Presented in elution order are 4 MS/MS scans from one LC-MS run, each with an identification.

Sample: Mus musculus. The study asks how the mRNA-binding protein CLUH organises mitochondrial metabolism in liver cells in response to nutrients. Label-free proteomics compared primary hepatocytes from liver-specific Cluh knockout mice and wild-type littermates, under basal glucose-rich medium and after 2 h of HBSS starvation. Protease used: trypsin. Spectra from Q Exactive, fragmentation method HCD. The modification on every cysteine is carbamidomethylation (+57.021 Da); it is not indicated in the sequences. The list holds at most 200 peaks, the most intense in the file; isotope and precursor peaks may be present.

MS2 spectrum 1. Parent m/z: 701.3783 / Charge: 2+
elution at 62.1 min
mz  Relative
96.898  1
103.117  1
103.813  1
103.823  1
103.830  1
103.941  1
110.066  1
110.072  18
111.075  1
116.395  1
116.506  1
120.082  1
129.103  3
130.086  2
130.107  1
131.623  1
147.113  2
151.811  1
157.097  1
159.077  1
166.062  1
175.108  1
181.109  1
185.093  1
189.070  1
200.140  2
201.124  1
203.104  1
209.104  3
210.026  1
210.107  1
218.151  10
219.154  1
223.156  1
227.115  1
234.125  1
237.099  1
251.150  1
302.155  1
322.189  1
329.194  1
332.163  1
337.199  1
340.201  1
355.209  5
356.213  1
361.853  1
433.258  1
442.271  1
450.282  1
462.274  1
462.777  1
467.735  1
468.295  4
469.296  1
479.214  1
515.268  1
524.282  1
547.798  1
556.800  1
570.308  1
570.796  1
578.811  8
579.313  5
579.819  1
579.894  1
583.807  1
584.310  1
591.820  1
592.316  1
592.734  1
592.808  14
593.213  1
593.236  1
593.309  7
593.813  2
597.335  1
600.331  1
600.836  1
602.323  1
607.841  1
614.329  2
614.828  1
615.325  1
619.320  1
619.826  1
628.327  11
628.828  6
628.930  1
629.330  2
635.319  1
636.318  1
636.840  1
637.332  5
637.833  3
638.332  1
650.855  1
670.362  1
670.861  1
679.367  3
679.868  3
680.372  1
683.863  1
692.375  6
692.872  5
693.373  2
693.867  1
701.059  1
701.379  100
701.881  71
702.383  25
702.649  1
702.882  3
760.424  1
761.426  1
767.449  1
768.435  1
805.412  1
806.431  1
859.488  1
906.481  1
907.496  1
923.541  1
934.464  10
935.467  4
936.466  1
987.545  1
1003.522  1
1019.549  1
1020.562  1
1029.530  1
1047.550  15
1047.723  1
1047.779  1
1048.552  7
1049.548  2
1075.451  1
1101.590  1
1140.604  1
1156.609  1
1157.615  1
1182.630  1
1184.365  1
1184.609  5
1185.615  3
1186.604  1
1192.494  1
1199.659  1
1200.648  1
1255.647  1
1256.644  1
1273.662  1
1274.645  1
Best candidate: TTFERGLELHAK (firm, 99%)
Ions assigned: 110.072 [immonium H]; 111.075 [immonium H isotope]; 120.082 [immonium F]; 129.103 [y1-H2O]; 130.086 [y1-NH3]; 130.107 [y1-H2O isotope]; 147.113 [y1]; 175.108 [a2]; 181.109 [HA-CO internal]; 185.093 [b2-H2O]; 200.140 [y2-H2O]; 201.124 [y2-NH3]; 203.104 [b2]; 209.104 [HA internal]; 210.107 [HA internal isotope]; 218.151 [y2]; 219.154 [y2 isotope]; 223.156 [LH-CO internal]; 251.150 [LH internal]; 322.189 [LHA internal]; 332.163 [b3-H2O]; 337.199 [y3-H2O]; 355.209 [y3]; 356.213 [y3 isotope]; 450.282 [y4-H2O]; 462.274 [y8^2+]; 462.777 [y8^2+ isotope]; 467.735 [b8^2+]; 468.295 [y4]; 469.296 [y4 isotope]; 479.214 [b4]; 515.268 [b9-H2O^2+]; 524.282 [b9^2+]; 583.807 [b10-H2O^2+]; 584.310 [b10-H2O^2+ isotope]; 591.820 [y10-NH3^2+]; 592.808 [b10^2+]; 593.309 [b10^2+ isotope]; 593.813 [b10^2+ 2nd isotope]; 597.335 [y5]; 600.331 [y10^2+]; 600.836 [y10^2+ isotope]; 619.320 [b11-H2O^2+]; 619.826 [b11-H2O^2+ isotope]; 628.327 [b11^2+]; 628.828 [b11^2+ isotope]; 629.330 [b11^2+ 2nd isotope]; 635.319 [b5]; 636.318 [b5 isotope]; 650.855 [y11^2+]; 692.375 [parent-H2O^2+]; 692.872 [parent-H2O^2+ isotope]; 693.373 [parent-H2O^2+ 2nd isotope]; 701.379 [parent^2+]; 701.881 [parent^2+ isotope]; 702.383 [parent^2+ 2nd isotope]; 702.882 [parent^2+ 3rd isotope]; 767.449 [y7]; 923.541 [y8]; 934.464 [b8]; 935.467 [b8 isotope]; 936.466 [b8 2nd isotope]; 1019.549 [a9]; 1029.530 [b9-H2O]; 1047.550 [b9]; 1048.552 [b9 isotope]; 1049.548 [b9 2nd isotope]; 1156.609 [a10]; 1157.615 [a10 isotope]; 1182.630 [y10-NH3]; 1184.609 [b10]; 1185.615 [b10 isotope]; 1199.659 [y10]; 1255.647 [b11]; 1256.644 [b11 isotope]

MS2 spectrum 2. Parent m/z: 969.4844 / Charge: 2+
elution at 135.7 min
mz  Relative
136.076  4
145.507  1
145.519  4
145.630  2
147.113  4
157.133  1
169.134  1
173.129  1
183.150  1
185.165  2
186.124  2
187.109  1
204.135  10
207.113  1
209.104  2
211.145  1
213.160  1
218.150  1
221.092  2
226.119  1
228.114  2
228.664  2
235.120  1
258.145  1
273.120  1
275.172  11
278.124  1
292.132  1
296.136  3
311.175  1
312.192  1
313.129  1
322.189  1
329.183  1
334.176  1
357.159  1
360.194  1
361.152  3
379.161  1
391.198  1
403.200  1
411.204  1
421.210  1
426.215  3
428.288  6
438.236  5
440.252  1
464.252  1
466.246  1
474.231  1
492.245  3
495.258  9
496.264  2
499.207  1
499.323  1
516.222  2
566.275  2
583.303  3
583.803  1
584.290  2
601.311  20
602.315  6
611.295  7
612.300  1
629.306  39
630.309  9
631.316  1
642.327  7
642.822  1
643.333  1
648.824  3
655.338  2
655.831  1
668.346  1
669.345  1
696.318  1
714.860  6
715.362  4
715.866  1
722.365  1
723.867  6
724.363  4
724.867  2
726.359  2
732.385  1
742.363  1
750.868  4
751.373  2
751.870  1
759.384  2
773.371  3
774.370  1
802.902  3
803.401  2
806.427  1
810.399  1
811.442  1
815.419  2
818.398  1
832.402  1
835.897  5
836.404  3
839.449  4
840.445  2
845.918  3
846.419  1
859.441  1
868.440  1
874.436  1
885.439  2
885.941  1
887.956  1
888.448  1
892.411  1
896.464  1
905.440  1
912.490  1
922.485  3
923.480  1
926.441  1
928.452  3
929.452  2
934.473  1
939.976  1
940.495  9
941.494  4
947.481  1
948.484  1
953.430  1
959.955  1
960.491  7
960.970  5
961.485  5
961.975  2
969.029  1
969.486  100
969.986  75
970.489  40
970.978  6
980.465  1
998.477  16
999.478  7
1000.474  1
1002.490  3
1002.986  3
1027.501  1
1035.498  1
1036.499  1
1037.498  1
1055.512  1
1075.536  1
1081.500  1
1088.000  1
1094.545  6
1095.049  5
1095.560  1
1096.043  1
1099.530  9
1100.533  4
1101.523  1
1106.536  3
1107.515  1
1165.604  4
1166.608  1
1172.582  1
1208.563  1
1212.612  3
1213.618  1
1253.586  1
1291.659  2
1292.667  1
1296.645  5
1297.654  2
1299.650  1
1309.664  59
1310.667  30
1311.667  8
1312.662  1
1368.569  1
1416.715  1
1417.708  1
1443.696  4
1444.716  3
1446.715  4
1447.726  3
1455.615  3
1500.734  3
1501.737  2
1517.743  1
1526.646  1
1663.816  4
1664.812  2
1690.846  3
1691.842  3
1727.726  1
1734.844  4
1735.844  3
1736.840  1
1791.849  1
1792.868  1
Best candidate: YGLSAHPITPQMFGYAGK (firm, 99%)
Ions assigned: 136.076 [immonium Y]; 147.113 [y1]; 183.150 [PI-CO internal]; 186.124 [y2-H2O]; 187.109 [y2-NH3]; 204.135 [y2]; 209.104 [AH internal]; 211.145 [PI internal]; 221.092 [b2]; 226.119 [PQ internal]; 235.120 [HP internal]; 258.145 [y3-NH3]; 275.172 [y3]; 278.124 [SAH-H2O internal]; 292.132 [GYA internal]; 296.136 [SAH internal]; 312.192 [PIT internal]; 329.183 [GLSA internal]; 334.176 [b3]; 357.159 [PQM internal]; 403.200 [b4-H2O]; 421.210 [b4]; 438.236 [y4]; 440.252 [ITPQ internal]; 464.252 [a5]; 474.231 [b5-H2O]; 492.245 [b5]; 495.258 [y5]; 496.264 [y5 isotope]; 583.303 [b11^2+]; 583.803 [b11^2+ isotope]; 601.311 [a6]; 602.315 [a6 isotope]; 611.295 [b6-H2O]; 612.300 [b6-H2O isotope]; 629.306 [b6]; 630.309 [b6 isotope]; 631.316 [b6 2nd isotope]; 642.327 [y6]; 643.333 [y6 isotope]; 648.824 [b12^2+]; 655.338 [y12^2+]; 668.346 [PITPQM internal]; 669.345 [PITPQM internal isotope]; 714.860 [y13-H2O^2+]; 715.362 [y13-H2O^2+ isotope]; 715.866 [y13-H2O^2+ 2nd isotope]; 722.365 [b13^2+]; 723.867 [y13^2+]; 724.363 [y13^2+ isotope]; 724.867 [y13^2+ 2nd isotope]; 726.359 [b7]; 742.363 [b14-NH3^2+]; 750.868 [b14^2+]; 751.373 [b14^2+ isotope]; 751.870 [b14^2+ 2nd isotope]; 759.384 [y14^2+]; 773.371 [y7]; 774.370 [y7 isotope]; 802.902 [y15^2+]; 803.401 [y15^2+ isotope]; 832.402 [b15^2+]; 839.449 [b8]; 840.445 [b8 isotope]; 859.441 [y16^2+]; 887.956 [y17^2+]; 922.485 [b9-H2O]; 923.480 [b9-H2O isotope]; 940.495 [b9]; 941.494 [b9 isotope]; 960.491 [parent-H2O^2+]; 960.970 [parent-NH3^2+]; 969.486 [parent^2+]; 969.986 [parent^2+ isotope]; 970.489 [parent^2+ 2nd isotope]; 998.477 [y9]; 999.478 [y9 isotope]; 1000.474 [y9 2nd isotope]; 1099.530 [y10]; 1100.533 [y10 isotope]; 1165.604 [b11]; 1166.608 [b11 isotope]; 1212.612 [y11]; 1213.618 [y11 isotope]; 1291.659 [y12-H2O]; 1292.667 [y12-H2O isotope]; 1296.645 [b12]; 1297.654 [b12 isotope]; 1309.664 [y12]; 1310.667 [y12 isotope]; 1311.667 [y12 2nd isotope]; 1312.662 [y12 3rd isotope]; 1443.696 [b13]; 1446.715 [y13]; 1447.726 [y13 isotope]; 1500.734 [b14]; 1501.737 [b14 isotope]; 1517.743 [y14]; 1663.816 [b15]; 1664.812 [b15 isotope]; 1734.844 [b16]; 1735.844 [b16 isotope]; 1736.840 [b16 2nd isotope]; 1791.849 [b17]

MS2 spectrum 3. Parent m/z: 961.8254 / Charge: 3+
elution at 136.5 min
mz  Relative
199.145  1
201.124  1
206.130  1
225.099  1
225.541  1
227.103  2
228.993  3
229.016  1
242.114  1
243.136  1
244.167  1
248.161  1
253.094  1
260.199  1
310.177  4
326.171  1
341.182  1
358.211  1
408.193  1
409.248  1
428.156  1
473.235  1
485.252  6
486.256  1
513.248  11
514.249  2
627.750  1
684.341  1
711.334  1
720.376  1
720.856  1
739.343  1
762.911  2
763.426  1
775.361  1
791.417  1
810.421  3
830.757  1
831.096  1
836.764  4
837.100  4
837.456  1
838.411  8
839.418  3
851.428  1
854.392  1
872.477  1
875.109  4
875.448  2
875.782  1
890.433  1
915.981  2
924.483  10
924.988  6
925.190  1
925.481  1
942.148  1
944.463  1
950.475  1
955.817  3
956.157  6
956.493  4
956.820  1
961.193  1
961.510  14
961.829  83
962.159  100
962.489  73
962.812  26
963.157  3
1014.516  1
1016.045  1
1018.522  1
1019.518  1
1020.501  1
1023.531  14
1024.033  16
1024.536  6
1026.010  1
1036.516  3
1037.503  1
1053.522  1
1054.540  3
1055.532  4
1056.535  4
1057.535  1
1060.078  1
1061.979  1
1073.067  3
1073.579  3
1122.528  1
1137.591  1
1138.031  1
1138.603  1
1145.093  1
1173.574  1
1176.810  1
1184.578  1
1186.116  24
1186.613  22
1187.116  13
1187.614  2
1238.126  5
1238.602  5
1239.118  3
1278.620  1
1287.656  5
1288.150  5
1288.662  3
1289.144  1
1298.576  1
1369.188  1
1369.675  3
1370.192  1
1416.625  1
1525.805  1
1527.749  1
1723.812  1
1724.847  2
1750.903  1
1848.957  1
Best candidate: LFDHPEVPTPPESASVSRLTQGEVYK (good, 90%)
Ions assigned: 225.099 [DH-CO internal]; 227.103 [PE internal]; 253.094 [DH internal]; 310.177 [y2]; 326.171 [PEV internal]; 409.248 [y3]; 485.252 [a4]; 486.256 [a4 isotope]; 513.248 [b4]; 514.249 [b4 isotope]; 739.343 [b6]; 762.911 [y14^2+]; 810.421 [a7]; 836.764 [y23^3+]; 837.100 [y23^3+ isotope]; 838.411 [b7]; 839.418 [b7 isotope]; 875.109 [y24^3+]; 875.448 [y24^3+ isotope]; 875.782 [y24^3+ 2nd isotope]; 915.981 [y17-NH3^2+]; 924.483 [y17^2+]; 924.988 [y17^2+ isotope]; 955.817 [parent-H2O^3+]; 956.157 [parent-H2O^3+ isotope]; 956.493 [parent-H2O^3+ 2nd isotope]; 956.820 [parent-H2O^3+ 3rd isotope]; 961.829 [parent^3+]; 962.159 [parent^3+ isotope]; 962.489 [parent^3+ 2nd isotope]; 1014.516 [y19-H2O^2+]; 1023.531 [y19^2+]; 1024.033 [y19^2+ isotope]; 1024.536 [y19^2+ 2nd isotope]; 1036.516 [b9]; 1073.067 [y20^2+]; 1137.591 [y21^2+]; 1145.093 [b21^2+]; 1186.116 [y22^2+]; 1186.613 [y22^2+ isotope]; 1187.116 [y22^2+ 2nd isotope]; 1187.614 [y22^2+ 3rd isotope]; 1238.126 [b23^2+]; 1287.656 [b24^2+]; 1288.150 [b24^2+ isotope]; 1288.662 [b24^2+ 2nd isotope]; 1369.188 [b25^2+]; 1750.903 [y16]

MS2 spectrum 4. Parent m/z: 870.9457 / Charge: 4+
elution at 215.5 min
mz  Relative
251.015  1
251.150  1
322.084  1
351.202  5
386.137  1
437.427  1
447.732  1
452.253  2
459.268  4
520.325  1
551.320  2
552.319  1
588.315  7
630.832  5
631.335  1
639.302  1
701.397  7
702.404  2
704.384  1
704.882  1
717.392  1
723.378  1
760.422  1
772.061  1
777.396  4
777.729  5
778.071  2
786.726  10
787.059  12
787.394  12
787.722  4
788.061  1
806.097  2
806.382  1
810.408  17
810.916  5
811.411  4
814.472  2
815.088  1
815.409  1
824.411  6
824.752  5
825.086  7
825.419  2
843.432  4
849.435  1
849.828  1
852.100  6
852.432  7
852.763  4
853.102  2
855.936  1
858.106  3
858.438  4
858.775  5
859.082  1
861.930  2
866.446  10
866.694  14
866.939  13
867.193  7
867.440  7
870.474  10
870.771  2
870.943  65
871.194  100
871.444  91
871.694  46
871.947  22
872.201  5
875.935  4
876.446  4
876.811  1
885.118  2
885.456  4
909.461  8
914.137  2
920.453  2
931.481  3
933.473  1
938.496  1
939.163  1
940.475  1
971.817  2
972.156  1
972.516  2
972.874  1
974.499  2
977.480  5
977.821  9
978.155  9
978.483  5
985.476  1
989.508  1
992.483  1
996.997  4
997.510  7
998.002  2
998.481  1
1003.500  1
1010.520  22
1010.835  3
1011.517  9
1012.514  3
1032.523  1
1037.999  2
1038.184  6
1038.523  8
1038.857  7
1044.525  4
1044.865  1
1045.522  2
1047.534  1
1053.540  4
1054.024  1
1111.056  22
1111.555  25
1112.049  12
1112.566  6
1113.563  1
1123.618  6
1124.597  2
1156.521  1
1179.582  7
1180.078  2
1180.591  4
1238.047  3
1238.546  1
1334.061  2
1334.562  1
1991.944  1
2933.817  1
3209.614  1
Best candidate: VQDYLRRFESIPDMLELDHLTVSGDVTFGK (good, 90%)
Ions assigned: 251.150 [HL internal]; 351.202 [y3]; 452.253 [y4]; 551.320 [y5]; 552.319 [y5 isotope]; 630.832 [y12^2+]; 631.335 [y12^2+ isotope]; 704.384 [b11^2+]; 704.882 [b11^2+ isotope]; 723.378 [y7]; 786.726 [b19^3+]; 787.059 [b19^3+ isotope]; 787.394 [b19^3+ 2nd isotope]; 787.722 [b19^3+ 3rd isotope]; 810.408 [y8]; 811.411 [y8 isotope]; 824.411 [b20^3+]; 824.752 [b20^3+ isotope]; 825.086 [b20^3+ 2nd isotope]; 825.419 [b20^3+ 3rd isotope]; 858.106 [b21^3+]; 858.438 [b21^3+ isotope]; 858.775 [b21^3+ 2nd isotope]; 866.446 [parent-H2O^4+]; 866.694 [parent-NH3^4+]; 866.939 [b14-H2O^2+]; 867.440 [b14-H2O^2+ isotope]; 870.943 [parent^4+]; 871.194 [parent^4+ isotope]; 871.444 [parent^4+ 2nd isotope]; 871.694 [parent^4+ 3rd isotope]; 875.935 [b14^2+]; 909.461 [y9]; 931.481 [y17^2+]; 939.163 [b24^3+]; 977.480 [b25^3+]; 977.821 [b25^3+ isotope]; 978.155 [b25^3+ 2nd isotope]; 978.483 [b25^3+ 3rd isotope]; 996.997 [b16^2+]; 1010.520 [y10]; 1011.517 [y10 isotope]; 1012.514 [y10 2nd isotope]; 1044.525 [b17-H2O^2+]; 1053.540 [b17^2+]; 1111.056 [b18^2+]; 1111.555 [b18^2+ isotope]; 1112.049 [b18^2+ 2nd isotope]; 1123.618 [y11]; 1179.582 [b19^2+]; 1180.078 [b19^2+ isotope]